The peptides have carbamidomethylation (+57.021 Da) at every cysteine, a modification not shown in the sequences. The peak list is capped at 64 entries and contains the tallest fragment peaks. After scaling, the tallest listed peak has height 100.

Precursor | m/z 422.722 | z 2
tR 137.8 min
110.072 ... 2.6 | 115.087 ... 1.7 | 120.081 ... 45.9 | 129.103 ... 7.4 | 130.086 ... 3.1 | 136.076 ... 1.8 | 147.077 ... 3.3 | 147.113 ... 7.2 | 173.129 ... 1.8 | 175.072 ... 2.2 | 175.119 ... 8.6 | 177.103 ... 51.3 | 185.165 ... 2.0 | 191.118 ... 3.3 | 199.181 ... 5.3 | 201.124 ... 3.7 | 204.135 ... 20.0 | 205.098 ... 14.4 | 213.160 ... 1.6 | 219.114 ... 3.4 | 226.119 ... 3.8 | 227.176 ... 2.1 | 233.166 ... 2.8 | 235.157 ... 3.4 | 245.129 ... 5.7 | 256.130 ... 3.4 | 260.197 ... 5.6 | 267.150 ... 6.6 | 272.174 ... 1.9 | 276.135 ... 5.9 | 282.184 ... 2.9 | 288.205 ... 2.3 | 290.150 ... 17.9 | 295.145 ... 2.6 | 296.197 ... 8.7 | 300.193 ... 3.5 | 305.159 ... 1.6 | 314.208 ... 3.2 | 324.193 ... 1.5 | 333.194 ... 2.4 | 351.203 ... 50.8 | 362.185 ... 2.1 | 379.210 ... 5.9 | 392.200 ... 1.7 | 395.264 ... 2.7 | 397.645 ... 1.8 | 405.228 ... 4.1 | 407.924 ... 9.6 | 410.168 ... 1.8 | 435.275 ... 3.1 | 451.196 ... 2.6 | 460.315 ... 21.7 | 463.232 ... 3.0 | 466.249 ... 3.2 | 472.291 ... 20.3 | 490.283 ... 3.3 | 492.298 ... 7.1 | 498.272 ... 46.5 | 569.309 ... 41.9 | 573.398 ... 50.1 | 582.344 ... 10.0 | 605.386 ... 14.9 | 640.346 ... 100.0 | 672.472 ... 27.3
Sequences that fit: {"GFAAFFGK": "confident"}
Calculated mass: 843.4279 Da; Share of listed intensity explained: 60%; Bonds covered: 6 of 7; Residues the ladder does not order: G1-F2
Peaks accounted for:
  120.08 imm(F)
  129.10 y1-H2O+
  130.09 y1-NH3+
  147.11 y1+
  177.10 a2+
  191.12 int. FA-CO
  204.14 y2+
  205.10 b2+
  219.11 int. FA
  267.15 int. FF-CO
  276.14 b3+
  290.15 int. FAA
  295.15 int. FF
  333.19 y3-H2O+
  351.20 y3+
  498.27 y4+
  569.31 y5+
  640.35 y6+

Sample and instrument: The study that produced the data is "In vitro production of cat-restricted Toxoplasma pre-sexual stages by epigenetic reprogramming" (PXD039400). The study covers Homo sapiens and Toxoplasma gondii RH. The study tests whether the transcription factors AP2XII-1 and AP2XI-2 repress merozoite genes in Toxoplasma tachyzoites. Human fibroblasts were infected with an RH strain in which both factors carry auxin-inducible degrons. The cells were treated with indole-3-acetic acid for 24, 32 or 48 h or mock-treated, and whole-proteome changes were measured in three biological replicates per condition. Conditions of this sample: strain: RH AP2XII-1 mAID / AP2XI-2 mAID; material: infected human foreskin fibroblast cells; genotype: AP2XII-1 and AP2XI-2 conditional double knockdown (auxin-inducible degron); treatment: indole-3-acetic acid (AP2 depletion); time: 48 h; medium: DMEM with 10% fetal bovine serum. Proteolysis: trypsin. The measurements were made on Q Exactive HF.